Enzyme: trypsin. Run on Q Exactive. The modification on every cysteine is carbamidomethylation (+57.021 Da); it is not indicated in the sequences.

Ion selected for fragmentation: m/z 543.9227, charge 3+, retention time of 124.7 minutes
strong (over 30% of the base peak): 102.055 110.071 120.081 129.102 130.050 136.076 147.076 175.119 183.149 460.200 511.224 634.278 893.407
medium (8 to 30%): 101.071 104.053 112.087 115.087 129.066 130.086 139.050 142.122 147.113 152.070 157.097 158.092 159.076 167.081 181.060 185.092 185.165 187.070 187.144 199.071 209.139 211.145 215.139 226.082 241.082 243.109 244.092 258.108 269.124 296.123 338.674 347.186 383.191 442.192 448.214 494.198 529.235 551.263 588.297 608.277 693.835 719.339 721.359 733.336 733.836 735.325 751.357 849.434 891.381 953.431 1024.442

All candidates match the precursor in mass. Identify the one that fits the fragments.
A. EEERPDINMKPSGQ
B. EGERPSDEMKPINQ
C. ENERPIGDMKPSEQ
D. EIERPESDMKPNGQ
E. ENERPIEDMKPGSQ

Selected: C, ENERPIGDMKPSEQ. b and y ion matches: 1 for A, 2 for B, 9 for C, 2 for D and 6 for E.

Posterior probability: 99%
Fragment ions: Q immonium = 101.071, a1 = 102.055, M immonium = 104.053, R-NH3 immonium = 112.087, y1-H2O = 129.066, y1-NH3 = 130.050, y1 = 147.076, PS-CO internal = 157.097, PS-H2O internal = 167.081, PI-CO internal = 183.149, PS internal = 185.092, PI internal = 211.145, b2-H2O = 226.082, b2 = 244.092, y2-H2O = 258.108, PIGD internal = 383.191, y4-H2O = 442.192, y4 = 460.200, b4-H2O = 511.224, b4 = 529.235, y10^2 = 551.263, y5 = 588.297, b5-H2O = 608.277, y12^2 = 693.835, y6 = 719.339, b6-H2O = 721.359, b13-H2O^2 = 733.336, b13-NH3^2 = 733.836, y8 = 891.381, b8-H2O = 893.407, b9-H2O = 1024.442